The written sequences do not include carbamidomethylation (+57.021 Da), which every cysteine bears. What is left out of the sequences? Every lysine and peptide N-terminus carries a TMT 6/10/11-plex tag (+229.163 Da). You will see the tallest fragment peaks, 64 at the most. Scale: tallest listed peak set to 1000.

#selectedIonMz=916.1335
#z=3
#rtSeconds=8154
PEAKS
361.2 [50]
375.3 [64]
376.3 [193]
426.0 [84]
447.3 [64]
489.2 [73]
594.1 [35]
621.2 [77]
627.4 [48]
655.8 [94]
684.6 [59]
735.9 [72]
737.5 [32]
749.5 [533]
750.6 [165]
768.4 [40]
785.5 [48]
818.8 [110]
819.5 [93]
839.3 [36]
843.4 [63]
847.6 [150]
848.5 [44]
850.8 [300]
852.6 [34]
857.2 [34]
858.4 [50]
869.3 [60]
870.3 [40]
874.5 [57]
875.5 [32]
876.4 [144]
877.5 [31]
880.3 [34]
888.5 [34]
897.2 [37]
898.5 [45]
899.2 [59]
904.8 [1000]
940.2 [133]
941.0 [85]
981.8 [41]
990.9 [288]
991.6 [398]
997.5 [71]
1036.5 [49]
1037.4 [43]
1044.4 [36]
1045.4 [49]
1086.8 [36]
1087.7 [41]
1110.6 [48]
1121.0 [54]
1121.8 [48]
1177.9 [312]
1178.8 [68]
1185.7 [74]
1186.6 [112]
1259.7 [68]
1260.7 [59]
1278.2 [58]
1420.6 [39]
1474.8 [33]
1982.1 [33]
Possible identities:
  AEEM[Oxidation]GLPIVSSNYLQDCFAK: fairly high, 90%
Modifications: oxidation on M4
Elemental formula: C115[13C]8H194N26[15N]2O38S2
Precursor error: +1.0 ppm
Intensity explained: 15%
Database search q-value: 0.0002
From protein: BRCT domain-containing protein (PAPYR_8442, A0ABQ8UEP4)
Position in protein: 43-62
Species: Paratrimastix pyriformis
Stretches of unproven order: A1-L6, P7-I8, S11-Y13, D16-F18
Identified fragments:
m/z 376.3: y1
m/z 876.4: b6
m/z 818.8: b13++
m/z 1185.7: b9
m/z 997.5: y6
m/z 447.3: y2
m/z 869.3: y5
m/z 858.4: b6-H2O
m/z 1110.6: y7
m/z 870.3: y5 iso1
m/z 1086.8: b8
m/z 1474.8: y10
m/z 877.5: b6 iso1

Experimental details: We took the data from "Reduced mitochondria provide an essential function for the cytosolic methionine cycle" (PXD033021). Sample from Paratrimastix pyriformis. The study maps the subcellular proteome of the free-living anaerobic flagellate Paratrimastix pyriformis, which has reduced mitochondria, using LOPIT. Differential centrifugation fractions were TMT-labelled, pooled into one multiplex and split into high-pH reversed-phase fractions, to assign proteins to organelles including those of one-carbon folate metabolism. Sample details: material: cells; tmt channels: differential centrifugation subcellular fractions (LOPIT). Digested with trypsin. Data were collected with CID fragmentation on Orbitrap Fusion. Fragment tolerance: 0.5 m/z.